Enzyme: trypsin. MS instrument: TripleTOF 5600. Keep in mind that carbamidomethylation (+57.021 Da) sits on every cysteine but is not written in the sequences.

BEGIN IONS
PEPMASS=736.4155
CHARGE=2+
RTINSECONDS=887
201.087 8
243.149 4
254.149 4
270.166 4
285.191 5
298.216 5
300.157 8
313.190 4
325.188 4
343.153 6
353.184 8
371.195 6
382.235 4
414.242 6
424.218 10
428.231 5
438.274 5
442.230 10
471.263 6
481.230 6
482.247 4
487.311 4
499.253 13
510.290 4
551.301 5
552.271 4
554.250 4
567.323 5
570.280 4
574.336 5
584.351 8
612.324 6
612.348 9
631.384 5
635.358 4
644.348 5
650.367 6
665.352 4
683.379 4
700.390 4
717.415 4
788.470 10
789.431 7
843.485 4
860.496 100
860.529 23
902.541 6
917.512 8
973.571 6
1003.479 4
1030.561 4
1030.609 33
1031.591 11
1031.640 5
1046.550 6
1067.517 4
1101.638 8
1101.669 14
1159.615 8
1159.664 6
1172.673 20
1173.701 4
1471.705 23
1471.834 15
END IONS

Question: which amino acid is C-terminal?
Arginine (R).

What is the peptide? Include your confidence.
EAVAAGIPLVYVNR (very strong, 99%)

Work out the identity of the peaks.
{"y4": 551.301, "y5 +V": 650.367, "y7 +PL": 860.496, "y8 +I": 973.571, "y9 +G": 1030.609, "y10 +A": 1101.638, "y11 +A": 1172.673, "b2 +EA": 201.087, "b3 +V": 300.157, "b4 +A": 371.195, "b5 +A": 442.230, "b6 +G": 499.253, "b7 +I": 612.324, "y7-17": 843.485, "b4-18": 353.184, "b5-18": 424.218, "p": 1471.834}

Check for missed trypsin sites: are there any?
Zero missed sites.